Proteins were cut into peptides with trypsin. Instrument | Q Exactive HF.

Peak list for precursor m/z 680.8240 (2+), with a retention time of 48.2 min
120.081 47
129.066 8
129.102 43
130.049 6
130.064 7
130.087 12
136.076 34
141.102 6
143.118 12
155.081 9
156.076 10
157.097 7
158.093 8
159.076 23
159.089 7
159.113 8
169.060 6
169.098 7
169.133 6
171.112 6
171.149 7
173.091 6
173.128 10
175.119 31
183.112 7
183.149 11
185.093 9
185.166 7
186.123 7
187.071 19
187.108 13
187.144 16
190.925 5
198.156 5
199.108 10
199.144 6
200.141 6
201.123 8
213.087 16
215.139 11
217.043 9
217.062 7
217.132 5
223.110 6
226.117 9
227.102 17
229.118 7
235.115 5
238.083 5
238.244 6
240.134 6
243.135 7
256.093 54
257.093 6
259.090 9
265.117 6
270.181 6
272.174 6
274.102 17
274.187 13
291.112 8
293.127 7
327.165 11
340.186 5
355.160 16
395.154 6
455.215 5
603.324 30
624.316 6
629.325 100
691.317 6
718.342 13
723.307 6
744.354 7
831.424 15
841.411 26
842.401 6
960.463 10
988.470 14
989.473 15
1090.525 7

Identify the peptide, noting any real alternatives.
#1 DASVFPDPEEVR [confident]

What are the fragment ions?
175.119  y1+
274.187  y2+
629.325  y5+
744.354  y6+
841.411  y7+
988.470  y8+
187.071  b2+
274.102  b3+
158.093  y1-NH3+
169.060  b2-H2O+
256.093  b3-H2O+
355.160  b4-H2O+
159.076  a2+
455.215  int(PEEV)
120.081  imm. F
989.473  y8+ 13C

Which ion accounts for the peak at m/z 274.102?
Ion b3+ is the peak at m/z 274.102: the first 3 residues (DAS), charge 1+.

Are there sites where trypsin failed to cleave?
Zero.

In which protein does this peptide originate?
Linoleate 10R-lipoxygenase (CNMCM8927_005140, A0AAN5YS68, Aspergillus lentulus), residues 1027 to 1038 (shared; other genes: 2).